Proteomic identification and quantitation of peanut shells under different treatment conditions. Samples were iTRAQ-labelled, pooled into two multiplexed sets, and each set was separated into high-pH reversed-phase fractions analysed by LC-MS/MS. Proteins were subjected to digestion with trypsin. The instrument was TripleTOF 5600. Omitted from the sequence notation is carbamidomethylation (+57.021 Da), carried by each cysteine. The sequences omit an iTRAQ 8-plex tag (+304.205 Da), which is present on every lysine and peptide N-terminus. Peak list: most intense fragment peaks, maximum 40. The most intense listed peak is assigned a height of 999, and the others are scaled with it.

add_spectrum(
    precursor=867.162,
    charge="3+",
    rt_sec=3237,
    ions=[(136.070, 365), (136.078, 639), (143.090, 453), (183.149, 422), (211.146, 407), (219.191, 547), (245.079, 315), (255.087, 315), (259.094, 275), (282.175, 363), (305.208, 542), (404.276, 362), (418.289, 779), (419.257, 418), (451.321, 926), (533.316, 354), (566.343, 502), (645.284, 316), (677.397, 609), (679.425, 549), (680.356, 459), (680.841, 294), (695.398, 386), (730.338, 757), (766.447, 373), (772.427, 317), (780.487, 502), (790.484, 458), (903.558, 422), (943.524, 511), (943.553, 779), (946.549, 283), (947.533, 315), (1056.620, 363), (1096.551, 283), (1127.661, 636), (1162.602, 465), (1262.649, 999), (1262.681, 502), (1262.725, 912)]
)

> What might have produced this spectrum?
ITGTLIDEDPLAIYTIDK, very strong

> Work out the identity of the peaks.
y1	451.321
b1	418.289
y5	943.553
imm(Y)	136.078
y7	1127.661
y3	679.425
y2	566.343
y4	780.487
b9	1262.681
b5	790.484
y6	1056.620

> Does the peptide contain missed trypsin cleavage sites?
No missed cleavages.

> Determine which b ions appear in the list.
b1, b5 and b9.

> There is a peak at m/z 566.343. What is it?
m/z 566.343 represents y2, namely the last 2 residues (DK), charge 1+.